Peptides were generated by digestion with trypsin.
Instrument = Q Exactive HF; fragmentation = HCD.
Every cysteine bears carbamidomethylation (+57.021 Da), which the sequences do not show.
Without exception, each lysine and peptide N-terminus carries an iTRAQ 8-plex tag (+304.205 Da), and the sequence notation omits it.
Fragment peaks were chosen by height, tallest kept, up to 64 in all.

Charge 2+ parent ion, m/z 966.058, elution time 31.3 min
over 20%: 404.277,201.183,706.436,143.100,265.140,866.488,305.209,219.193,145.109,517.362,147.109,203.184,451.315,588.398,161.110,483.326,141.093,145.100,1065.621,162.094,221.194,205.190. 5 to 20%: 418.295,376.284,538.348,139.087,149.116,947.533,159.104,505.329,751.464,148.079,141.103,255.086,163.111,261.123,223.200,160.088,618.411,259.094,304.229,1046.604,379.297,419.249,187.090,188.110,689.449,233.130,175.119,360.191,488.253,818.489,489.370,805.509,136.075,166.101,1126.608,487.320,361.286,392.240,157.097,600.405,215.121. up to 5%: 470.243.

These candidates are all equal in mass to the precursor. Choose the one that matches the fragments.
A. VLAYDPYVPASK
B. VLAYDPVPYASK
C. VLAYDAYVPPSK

A, sequence VLAYDPYVPASK.

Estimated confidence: very high
Interpreted peaks: Imm-Y = 136.075 | cleaved tag = 305.209 | int. PYV = 360.191 | a1 = 376.284 | b1 = 404.277 | y1 = 451.315 | a2 = 489.370 | b2 = 517.362 | y2 = 538.348 | b3 = 588.398 | y4 = 706.436 | b4 = 751.464 | y5 = 805.509 | b5 = 866.488 | y7 = 1065.621 | b7 = 1126.608